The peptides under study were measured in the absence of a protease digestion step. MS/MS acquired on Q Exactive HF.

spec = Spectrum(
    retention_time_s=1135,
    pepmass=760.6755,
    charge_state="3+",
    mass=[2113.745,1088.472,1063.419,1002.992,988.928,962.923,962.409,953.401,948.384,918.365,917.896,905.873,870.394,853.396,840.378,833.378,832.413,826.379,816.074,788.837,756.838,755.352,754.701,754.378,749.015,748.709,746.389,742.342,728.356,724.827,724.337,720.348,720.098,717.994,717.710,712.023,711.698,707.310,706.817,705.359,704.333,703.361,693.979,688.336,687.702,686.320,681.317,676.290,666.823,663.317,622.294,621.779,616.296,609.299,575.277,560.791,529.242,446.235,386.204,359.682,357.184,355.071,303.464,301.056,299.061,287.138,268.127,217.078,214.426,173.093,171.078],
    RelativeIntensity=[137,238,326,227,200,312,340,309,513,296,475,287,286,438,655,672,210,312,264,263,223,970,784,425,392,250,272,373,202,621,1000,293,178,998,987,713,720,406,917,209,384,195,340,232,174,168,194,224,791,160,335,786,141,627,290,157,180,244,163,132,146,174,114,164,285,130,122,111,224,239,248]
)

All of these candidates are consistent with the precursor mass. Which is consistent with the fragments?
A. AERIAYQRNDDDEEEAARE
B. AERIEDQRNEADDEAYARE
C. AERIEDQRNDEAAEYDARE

A, i.e. AERIAYQRNDDDEEEAARE.

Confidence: very strong
Ions assigned:
| m/z | ion |
|---|---|
| 173.093 | a2 |
| 287.138 | y2-NH3 |
| 357.184 | b3 |
| 446.235 | y4 |
| 575.277 | y5 |
| 609.299 | b10++ |
| 666.823 | b11++ |
| 686.320 | y6-H2O |
| 693.979 | y17+++ |
| 704.333 | y6 |
| 724.337 | b12++ |
| 788.837 | y13++ |
| 833.378 | y7 |
| 905.873 | y15++ |
| 917.896 | b15++ |
| 948.384 | y8 |
| 953.401 | b16++ |
| 962.409 | y16++ |
| 988.928 | b17++ |
| 1063.419 | y9 |